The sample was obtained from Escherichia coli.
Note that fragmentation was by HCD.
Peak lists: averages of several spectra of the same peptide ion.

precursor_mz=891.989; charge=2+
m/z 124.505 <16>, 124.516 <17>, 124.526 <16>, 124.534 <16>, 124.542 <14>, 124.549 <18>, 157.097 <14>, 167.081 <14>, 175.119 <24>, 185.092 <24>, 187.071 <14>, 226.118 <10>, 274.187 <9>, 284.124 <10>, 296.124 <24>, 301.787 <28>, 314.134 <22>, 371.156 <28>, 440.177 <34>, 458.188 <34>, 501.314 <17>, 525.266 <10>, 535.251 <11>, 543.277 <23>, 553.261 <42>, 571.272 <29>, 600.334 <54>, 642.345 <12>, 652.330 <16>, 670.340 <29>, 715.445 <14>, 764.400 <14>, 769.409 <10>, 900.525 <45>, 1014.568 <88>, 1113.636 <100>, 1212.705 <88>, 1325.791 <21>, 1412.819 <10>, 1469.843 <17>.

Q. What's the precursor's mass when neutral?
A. With 1.00728 as the proton mass, (m/z − 1.00728) × 2 = 1781.963 Da.

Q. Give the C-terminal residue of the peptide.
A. Arginine, R.

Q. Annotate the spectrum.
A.
ion	m/z
y1	175.12
y2	274.19
y4	501.31
y6	715.45
y8	900.53
y9	1014.57
y10	1113.64
y11	1212.71
y12	1325.79
y13	1412.82
y14	1469.84
b2	185.09
b3	314.13
b4	371.16
b5	458.19
b6	571.27
b7	670.34
b8	769.41
b2-H2O	167.08
b3-H2O	296.12
b5-H2O	440.18
b6-H2O	553.26
b7-H2O	652.33
a2	157.10
a6	543.28
a7	642.35
int. EG	187.07

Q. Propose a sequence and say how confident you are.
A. PSEGSIVVNGQTINLVR
Conf.: 0.99

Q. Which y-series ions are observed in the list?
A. y1, y2, y4, y6, y8, y9, y10, y11, y12, y13 and y14.

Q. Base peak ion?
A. You are looking at y10 at m/z 1113.636, which corresponds to the last 10 residues (VNGQTINLVR), charge 1+.